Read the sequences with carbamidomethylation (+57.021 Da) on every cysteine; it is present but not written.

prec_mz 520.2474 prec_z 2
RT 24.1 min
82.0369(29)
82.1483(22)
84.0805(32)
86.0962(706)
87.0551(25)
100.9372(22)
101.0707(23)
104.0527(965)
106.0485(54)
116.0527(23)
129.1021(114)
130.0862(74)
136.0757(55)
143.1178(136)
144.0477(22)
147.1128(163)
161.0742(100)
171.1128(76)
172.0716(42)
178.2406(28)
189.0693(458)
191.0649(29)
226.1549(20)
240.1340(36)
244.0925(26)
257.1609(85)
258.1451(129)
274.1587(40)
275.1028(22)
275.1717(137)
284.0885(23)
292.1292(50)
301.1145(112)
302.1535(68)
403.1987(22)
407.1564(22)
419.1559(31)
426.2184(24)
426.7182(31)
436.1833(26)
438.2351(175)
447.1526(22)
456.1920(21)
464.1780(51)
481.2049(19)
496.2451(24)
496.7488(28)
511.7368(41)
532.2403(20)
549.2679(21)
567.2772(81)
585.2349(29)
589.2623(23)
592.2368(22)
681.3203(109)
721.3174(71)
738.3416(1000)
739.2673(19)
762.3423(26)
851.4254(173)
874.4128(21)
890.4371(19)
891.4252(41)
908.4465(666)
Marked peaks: 84.0805 K-NH3 immonium; 86.0962 L/I immonium; 87.0551 N immonium; 101.0707 Q immonium; 104.0527 M immonium; 129.1021 y1-H2O; 130.0862 y1-NH3; 136.0757 Y immonium; 143.1178 internal-GI-CO; 147.1128 y1; 161.0742 a2; 171.1128 internal-GI; 172.0716 internal-GN; 189.0693 b2; 244.0925 internal-NE; 257.1609 y2-H2O; 258.1451 y2-NH3; 274.1587 a3; 275.1717 y2; 292.1292 internal-YQ; 301.1145 internal-GNE; 302.1535 b3; 407.1564 internal-NEY; 426.2184 y7²⁺; 438.2351 y3; 456.1920 b5-NH3; 464.1780 internal-GNEY; 511.7368 parent-NH3²⁺; 549.2679 y4-H2O; 567.2772 y4; 585.2349 b6-NH3; 681.3203 y5; 721.3174 y6-NH3; 738.3416 y6; 851.4254 y7; 890.4371 y8-H2O; 891.4252 y8-NH3; 908.4465 y8
Candidate: MGIGNEYQK (0.99)
Chemical formula: C44H70N12O15S
Bonds covered: 8 of 8
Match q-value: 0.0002
Source protein: Peptidyl-tRNA hydrolase (pth, A0A2G8I5I4)
Protein positions: 131-139
Organism: Prevotella intermedia
Residues whose order the peaks leave open: none

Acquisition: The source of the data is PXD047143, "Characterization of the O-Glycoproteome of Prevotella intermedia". The sample analysed here came from Prevotella intermedia ATCC 25611 = DSM 20706. The sample: strain: ATCC 25611. The proteins were cleaved with trypsin. How were the spectra acquired? On Orbitrap Fusion Lumos, using HCD.